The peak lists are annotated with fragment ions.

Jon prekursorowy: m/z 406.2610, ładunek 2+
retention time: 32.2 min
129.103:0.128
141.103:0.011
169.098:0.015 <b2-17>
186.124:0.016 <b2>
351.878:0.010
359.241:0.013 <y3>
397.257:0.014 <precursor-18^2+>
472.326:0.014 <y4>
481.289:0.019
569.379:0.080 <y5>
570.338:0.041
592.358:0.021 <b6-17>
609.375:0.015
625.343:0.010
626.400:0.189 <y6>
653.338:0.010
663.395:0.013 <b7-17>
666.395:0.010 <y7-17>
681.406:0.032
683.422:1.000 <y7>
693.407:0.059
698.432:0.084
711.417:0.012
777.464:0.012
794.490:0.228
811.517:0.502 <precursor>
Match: KGGPLRAL (confident, 99%)
Modified residues: none; Calculated monoisotopic mass: 810.5076 Da; Intensity explained: 74%; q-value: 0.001; Source protein: WD repeat-containing protein 55 (WDR55, Q9H6Y2); Measured neutral mass: 810.507 Da; Residues the ladder does not order: R6-L8

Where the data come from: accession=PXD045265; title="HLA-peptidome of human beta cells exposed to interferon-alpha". The specimen is from Homo sapiens. No protease step here; the peptides were measured undigested. The measurements were made on Q Exactive HF.